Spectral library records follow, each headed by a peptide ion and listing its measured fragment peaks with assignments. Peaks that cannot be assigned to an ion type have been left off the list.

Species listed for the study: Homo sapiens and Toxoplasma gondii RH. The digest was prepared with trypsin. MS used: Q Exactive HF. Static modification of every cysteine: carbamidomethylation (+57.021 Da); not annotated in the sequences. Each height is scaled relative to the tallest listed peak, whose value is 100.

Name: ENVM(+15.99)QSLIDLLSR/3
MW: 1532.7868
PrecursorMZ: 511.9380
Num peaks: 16
158.094 3 y1-NH3
173.127 2 int(SL-CO)
175.119 7 y1
201.124 5 int(SL)
229.120 5 int(ID)
245.127 2 y2-NH3
262.153 5 y2
325.148 7 b3-H2O
342.203 4 int(LID)
363.133 5 int(M(+15.99)QS)
375.236 11 y3
472.187 15 b4-H2O
488.323 35 y4
600.256 20 b5-H2O
603.346 100 y5
716.434 72 y6
Match confidence: secure, 98%

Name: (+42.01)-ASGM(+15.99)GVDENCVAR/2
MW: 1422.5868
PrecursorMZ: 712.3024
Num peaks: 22
175.119 2 y1
240.098 4 b3-H2O
246.157 2 y2
258.109 4 b3
292.097 1 int(SGM(+15.99))
345.225 1 y3
349.118 3 int(SGM(+15.99)G)
387.133 2 b4-H2O
405.144 3 b4
444.155 1 b5-H2O
462.164 4 b5
505.256 4 y4
619.299 12 y5
680.305 4 precursor-CH4SO 2+
730.327 4 y6-H2O
748.341 25 y6
863.369 99 y7
962.440 22 y8
1002.442 7 y9-NH3
1019.459 100 y9
1102.496 9 y10-CH4SO
1166.504 4 y10
Match confidence: secure, 99%

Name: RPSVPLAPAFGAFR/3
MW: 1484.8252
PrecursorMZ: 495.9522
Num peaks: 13
120.081 12 imm F
175.119 9 y1
383.206 4 y7 2+
412.266 7 a4
440.264 38 b4
450.247 19 y4
597.315 70 y5
622.404 31 a6
650.400 59 b6
668.351 61 y6
693.442 75 a7
721.438 69 b7
765.405 100 y7
Match confidence: secure, 99%